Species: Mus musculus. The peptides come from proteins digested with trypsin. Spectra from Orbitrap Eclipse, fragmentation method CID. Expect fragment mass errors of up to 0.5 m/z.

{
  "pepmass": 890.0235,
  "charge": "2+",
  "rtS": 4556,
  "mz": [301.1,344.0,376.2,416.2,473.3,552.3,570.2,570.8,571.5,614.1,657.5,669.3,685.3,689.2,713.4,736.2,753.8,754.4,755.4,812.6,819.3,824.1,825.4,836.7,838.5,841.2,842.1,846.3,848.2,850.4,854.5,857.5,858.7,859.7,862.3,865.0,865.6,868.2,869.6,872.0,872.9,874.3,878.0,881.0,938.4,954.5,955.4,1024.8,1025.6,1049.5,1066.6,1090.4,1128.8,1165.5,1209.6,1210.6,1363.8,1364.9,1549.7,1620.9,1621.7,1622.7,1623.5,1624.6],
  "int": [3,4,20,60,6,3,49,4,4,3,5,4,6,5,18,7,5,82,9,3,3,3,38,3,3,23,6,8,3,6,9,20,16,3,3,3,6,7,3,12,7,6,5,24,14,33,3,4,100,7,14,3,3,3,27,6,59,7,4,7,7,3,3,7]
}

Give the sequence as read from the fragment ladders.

Converting the precursor at m/z 890.0235 (2+) to neutral mass gives 1778.032 Da.

y ladder as read from the C-terminus, with water plus a proton (19.018) as the base:
y1 376.2: +357.2 = K(+229.16)
y2 473.3: +97.1 = P
y3 570.2: +96.9 = P
y4 657.5: +87.3 = S
y5 754.4: +96.9 = P
y6 825.4: +71.0 = A
y7 938.4: +113.0 = L/I
y8 1066.6: +128.2 = Q
y9 1165.5: +98.9 = V
y11 1363.8: +198.3 = a gap (could be P + T, or V + V, in either order)
Going from the last y ion to the whole peptide (MH+): 415.2 = a gap (could be W, or A + D, or E + G, or S + V, after taking off the terminal +229.16, in either order)

b ladder, read from the N-terminal end, beginning with a proton (1.007):
b1 301.1: +300.1 = A with the terminal +229.16
b2 416.2: +115.1 = D
b? 713.4: +297.2 = a gap (could be C(+57.02) + H, in either order)
b? 841.2: +127.8 = Q
b? 954.5: +113.3 = L/I
b? 1025.6: +71.1 = A
b? 1209.6: +184.0 = a gap (could be A + L/I, or P + S, in either order)
From the end of the b ladder to the whole peptide (MH+, less water): 551.4 = unidentified residues

Putting the steps together: (tmt)-AD[gap 198.3]VQLAPSPPK(tmt). This is not a full sequence. Leu and Ile weigh the same, so both are written L.

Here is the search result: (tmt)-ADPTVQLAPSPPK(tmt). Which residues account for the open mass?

- PT: calculated 198.100, observed 198.3
Calculated mass 1778.034 Da; observed 1778.032 Da.

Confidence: 99%
Peaks accounted for:
b1	301.1
y1	376.2
b2	416.2
y2	473.3
y3-H2O	552.3
y3	570.2
y4	657.5
b5	713.4
y5	754.4
y5 M+1	755.4
y6	825.4
b6	841.2
b6 M+1	842.1
precursor-H2O++	881.0
y7	938.4
b7	954.5
b7 M+1	955.4
b8	1025.6
y8-NH3	1049.5
y8	1066.6
y9	1165.5
b10	1209.6
b10 M+1	1210.6
y11	1363.8
y11 M+1	1364.9